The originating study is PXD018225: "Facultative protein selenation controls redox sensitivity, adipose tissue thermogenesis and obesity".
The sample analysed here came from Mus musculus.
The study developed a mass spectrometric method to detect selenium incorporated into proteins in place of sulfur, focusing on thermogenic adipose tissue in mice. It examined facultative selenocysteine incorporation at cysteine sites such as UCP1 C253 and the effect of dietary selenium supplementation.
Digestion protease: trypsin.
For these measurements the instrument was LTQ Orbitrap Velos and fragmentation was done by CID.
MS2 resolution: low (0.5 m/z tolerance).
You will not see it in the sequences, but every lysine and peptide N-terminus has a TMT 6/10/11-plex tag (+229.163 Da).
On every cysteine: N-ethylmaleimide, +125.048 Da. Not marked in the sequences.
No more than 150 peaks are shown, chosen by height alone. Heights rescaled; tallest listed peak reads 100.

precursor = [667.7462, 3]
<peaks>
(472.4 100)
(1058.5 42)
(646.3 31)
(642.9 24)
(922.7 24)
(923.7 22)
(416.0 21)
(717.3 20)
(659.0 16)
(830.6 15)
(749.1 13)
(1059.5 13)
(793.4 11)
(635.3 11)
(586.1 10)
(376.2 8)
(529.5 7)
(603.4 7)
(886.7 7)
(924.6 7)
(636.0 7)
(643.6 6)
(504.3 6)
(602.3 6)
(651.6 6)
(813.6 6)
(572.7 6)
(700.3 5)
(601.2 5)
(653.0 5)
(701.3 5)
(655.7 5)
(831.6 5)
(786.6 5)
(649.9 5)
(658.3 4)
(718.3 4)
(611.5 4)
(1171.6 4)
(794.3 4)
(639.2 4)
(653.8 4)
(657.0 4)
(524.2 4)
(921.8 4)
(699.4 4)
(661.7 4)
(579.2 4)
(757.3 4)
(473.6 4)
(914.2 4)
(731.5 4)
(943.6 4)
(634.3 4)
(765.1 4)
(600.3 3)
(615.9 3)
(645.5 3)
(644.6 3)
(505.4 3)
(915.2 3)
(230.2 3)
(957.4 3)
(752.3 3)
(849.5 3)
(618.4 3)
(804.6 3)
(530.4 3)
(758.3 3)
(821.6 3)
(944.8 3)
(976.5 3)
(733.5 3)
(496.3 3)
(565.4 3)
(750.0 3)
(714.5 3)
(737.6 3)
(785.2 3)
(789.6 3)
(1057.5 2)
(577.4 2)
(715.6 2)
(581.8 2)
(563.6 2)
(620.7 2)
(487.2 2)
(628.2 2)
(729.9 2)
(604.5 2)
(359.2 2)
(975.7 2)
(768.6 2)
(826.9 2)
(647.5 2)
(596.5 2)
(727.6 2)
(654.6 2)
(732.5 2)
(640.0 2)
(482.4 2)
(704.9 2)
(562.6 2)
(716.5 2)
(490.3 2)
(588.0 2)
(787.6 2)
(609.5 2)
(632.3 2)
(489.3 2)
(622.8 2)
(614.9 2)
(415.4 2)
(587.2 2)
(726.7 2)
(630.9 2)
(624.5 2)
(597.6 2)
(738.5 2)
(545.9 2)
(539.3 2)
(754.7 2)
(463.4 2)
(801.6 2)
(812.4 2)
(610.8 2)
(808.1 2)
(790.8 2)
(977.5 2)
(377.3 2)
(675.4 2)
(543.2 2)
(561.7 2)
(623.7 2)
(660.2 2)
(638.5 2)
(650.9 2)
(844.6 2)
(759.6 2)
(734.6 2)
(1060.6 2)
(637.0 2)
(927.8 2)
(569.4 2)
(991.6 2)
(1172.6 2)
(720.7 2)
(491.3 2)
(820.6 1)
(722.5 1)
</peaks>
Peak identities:
- 376.2: y1+
- 733.5: y2+
- 830.6: y3+
- 642.9: y7++
- 793.4: y9++
- 602.3: b2+
- 717.3: b3+
- 472.4: b5++
- 1058.5: b6+
- 1171.6: b7+
- 635.3: b8++
- 416.0: y3++ or b4++
- 586.1: b7++ or y6++
- 377.3: y1+ isotope
- 718.3: b3+ isotope
- 734.6: y2+ isotope
- 831.6: y3+ isotope
- 1059.5: b6+ isotope
- 1172.6: b7+ isotope
Interpretation: WWDIIDIPKK (near certain, 99%)
Modifications: only the fixed ones | Formula: C89[13C]12H156N17[15N]3O21 | Precursor mass error: +5.0 ppm | Share of listed intensity explained: 39% | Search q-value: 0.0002 | Precursor neutral mass: 2000.217 Da | Order not shown by the fragments: none